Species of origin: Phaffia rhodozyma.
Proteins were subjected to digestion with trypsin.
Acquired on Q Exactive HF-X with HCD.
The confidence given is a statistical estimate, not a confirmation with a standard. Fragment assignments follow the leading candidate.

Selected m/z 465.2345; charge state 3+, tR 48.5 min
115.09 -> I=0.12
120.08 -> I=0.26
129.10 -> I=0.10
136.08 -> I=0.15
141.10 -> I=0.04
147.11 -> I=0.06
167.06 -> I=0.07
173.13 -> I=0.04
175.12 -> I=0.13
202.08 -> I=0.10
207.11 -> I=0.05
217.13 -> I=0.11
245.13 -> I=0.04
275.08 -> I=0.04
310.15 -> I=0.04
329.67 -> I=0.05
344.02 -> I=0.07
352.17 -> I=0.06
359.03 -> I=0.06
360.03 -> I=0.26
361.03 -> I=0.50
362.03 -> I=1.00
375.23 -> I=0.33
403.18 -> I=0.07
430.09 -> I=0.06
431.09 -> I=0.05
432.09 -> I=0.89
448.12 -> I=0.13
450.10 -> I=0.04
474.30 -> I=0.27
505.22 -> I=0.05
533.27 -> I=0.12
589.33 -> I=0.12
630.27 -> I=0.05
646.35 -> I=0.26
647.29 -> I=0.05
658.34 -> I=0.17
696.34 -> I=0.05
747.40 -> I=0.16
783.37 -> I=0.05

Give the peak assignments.
120.08  immonium F
175.12  y1
375.23  y3
403.18  b2
474.30  y4
589.33  y5
630.27  b4-NH3
646.35  y6
647.29  b4
747.40  y7

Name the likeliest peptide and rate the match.
K[GG]C[Carbamidomethyl]PFTGDVSIR (99%)

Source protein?
40s ribosomal protein s11 (A0A0F7SWC9), residues 157 to 167.

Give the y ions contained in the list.
y1, y3, y4, y5, y6 and y7.

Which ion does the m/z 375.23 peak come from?
m/z 375.23 is identified as y3, representing the last 3 residues (SIR), charge 1+.